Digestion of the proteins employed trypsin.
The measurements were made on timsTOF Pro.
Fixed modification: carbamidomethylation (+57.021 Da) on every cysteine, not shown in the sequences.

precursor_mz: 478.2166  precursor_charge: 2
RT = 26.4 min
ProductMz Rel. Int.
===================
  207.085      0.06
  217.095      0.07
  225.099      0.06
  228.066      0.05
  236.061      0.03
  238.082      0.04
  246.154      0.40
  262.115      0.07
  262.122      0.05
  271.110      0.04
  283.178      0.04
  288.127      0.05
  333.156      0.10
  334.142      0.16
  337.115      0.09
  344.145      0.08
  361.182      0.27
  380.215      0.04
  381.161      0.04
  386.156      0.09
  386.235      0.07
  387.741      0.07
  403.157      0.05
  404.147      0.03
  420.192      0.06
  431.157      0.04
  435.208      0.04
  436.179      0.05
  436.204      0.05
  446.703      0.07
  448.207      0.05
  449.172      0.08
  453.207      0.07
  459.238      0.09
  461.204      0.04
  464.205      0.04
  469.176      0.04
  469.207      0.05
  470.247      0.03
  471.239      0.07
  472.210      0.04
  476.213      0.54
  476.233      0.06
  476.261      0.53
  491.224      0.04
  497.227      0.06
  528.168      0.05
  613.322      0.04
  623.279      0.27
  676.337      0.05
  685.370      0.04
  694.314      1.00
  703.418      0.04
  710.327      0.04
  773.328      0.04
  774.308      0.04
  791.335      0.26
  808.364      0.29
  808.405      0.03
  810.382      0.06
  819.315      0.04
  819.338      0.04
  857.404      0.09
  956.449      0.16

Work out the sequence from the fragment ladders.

Since the precursor at m/z 478.2166 has charge 2+, its neutral mass is 954.419 Da.

y fragments, read from the C-terminus, starting with one water and one proton (19.018):
y2 246.154: +227.136 = possibly A + R, or L/I + N, or Q + V (order not shown)
y3 361.182: +115.028 = D
y4 476.213: +115.031 = D
y5 623.279: +147.066 = F
y6 694.314: +71.035 = A
y7 808.364: +114.050 = N
The gap from the last y ion to the whole peptide (MH+) is 147.06, which corresponds to F

In the b series, reading runs from the N-terminus and begins at a proton (1.007):
b2 262.122: +261.115 = possibly F + N (order not shown)
b3 333.156: +71.034 = A

Reading, N- to C-terminus: FNAFDD{227.136} (unresolved stretches are given as masses).

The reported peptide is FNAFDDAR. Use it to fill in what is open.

- AR: calculated 227.138, observed 227.136
The peptide's calculated mass is 954.420 Da.

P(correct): 99%
Peak identities: y2 (246.154); b2 (262.122); b3 (333.156); int. AFD (334.142); y3 (361.182); precursor-H2O++ (469.207); y4 (476.213); y5 (623.279); y6 (694.314); y7-NH3 (791.335); y7 (808.364)